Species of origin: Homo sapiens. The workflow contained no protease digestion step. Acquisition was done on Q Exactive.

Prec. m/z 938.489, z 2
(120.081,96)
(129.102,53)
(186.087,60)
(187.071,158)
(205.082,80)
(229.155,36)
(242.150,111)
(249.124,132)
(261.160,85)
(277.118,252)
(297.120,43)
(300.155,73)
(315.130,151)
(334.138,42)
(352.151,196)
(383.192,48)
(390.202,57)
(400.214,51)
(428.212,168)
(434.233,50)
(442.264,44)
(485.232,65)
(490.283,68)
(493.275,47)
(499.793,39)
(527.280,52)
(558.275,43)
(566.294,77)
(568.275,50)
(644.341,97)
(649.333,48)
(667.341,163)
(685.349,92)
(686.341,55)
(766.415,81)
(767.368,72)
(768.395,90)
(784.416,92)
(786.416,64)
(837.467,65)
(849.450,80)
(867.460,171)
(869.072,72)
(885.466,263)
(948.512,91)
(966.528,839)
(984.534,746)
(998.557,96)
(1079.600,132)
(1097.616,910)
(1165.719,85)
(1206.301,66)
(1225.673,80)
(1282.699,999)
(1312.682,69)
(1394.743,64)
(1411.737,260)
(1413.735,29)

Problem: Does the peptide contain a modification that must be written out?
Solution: Modifications to report: none.

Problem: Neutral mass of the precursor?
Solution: Taking the proton mass 1.00728 off the m/z and then multiplying by 2 gives 1874.963 Da.

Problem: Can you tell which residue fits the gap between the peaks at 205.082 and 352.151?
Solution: The step is 147.069; phenylalanine (F) has residue mass 147.068 and matches it.

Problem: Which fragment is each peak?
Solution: 120.081 imm. F | 186.087 internal QG | 187.071 y2-H2O | 205.082 y2 | 242.150 internal LQ | 249.124 internal FE-CO | 261.160 internal IF | 277.118 internal FE | 297.120 internal QGE-H2O | 300.155 internal GEI | 315.130 internal QGE | 334.138 y3-H2O | 352.151 y3 | 390.202 internal EIF | 428.212 internal LQGE | 442.264 internal TVLQ | 485.232 internal PSGAAT | 566.294 b7-H2O | 667.341 b8-H2O | 685.349 b8 | 766.415 b9-H2O | 784.416 b9 | 867.460 b10-H2O | 885.466 b10 | 966.528 b11-H2O | 984.534 b11 | 1079.600 b12-H2O | 1097.616 b12 | 1225.673 b13 | 1282.699 b14 | 1411.737 b15

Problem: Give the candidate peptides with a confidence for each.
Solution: VPSGAATTVTVLQGEIFEG
Probability: 99%

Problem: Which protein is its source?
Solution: Cell death-inducing p53-target protein 1 (CDIP1, Q9H305), residues 117 to 135.